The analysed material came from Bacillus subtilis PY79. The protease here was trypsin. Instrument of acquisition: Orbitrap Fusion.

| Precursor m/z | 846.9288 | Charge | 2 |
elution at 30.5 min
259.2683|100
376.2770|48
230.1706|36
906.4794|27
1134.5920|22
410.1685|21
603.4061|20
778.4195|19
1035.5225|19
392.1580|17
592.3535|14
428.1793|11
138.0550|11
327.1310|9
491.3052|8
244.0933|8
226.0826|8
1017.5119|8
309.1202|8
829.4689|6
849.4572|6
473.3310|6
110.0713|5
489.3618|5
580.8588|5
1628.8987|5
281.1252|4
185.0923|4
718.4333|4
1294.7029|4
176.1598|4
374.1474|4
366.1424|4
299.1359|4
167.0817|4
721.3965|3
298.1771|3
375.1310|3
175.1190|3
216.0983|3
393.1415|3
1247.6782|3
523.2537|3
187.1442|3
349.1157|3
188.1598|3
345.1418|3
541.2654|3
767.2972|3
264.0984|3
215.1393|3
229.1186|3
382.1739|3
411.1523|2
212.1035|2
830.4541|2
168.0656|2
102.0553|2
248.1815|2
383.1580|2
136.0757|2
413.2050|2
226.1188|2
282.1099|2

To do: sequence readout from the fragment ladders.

Converting the precursor at m/z 846.9288 (2+) to neutral mass gives 1691.843 Da.

From a start of water plus a proton (19.018), the y ions read from the C-terminal end:
y1 376.2770: +357.2592 = K(+229.16)
y2 491.3052: +115.0282 = D
y3 592.3535: +101.0483 = T
y4 721.3965: +129.0430 = E
y5 778.4195: +57.0230 = G
y6 849.4572: +71.0377 = A
y7 906.4794: +57.0222 = G
y8 1035.5225: +129.0431 = E
y9 1134.5920: +99.0695 = V
y10 1247.6782: +113.0862 = L/I
Step from the final y ion to the whole peptide (MH+): 445.17 = an unassigned stretch

b-ion ladder, read starting at the N-terminus, from a single proton (1.007):
b2 244.0933: +243.0860 = perhaps D + Q, or E + N, or G + W (order unknown)
b3 345.1418: +101.0485 = T

From b 345.1418, y 1247.6782 and the neutral mass: 101.04 = T

From these steps alone: <gap 243.0860>TTLVEGAGETDK[TMT6plex]. Mass does not tell L from I, so L stands for either.

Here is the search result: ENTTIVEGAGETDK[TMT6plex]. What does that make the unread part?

243.0860 Da is EN, whose residues add up to 243.086.
The whole peptide comes to 1691.842 Da, against 1691.843 measured.

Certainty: very strong
Interpreted peaks:
y1	376.2770
tag ion	230.1706
y7	906.4794
y9	1134.5920
y5	778.4195
y8	1035.5225
y3	592.3535
b4-H2O	428.1793
b3-H2O	327.1310
y2	491.3052
b2	244.0933
b2-H2O	226.0826
y8-H2O	1017.5119
y6	849.4572
y4	721.3965
a2	216.0983
y10	1247.6782
b3	345.1418
b5-H2O	541.2654
a1	102.0553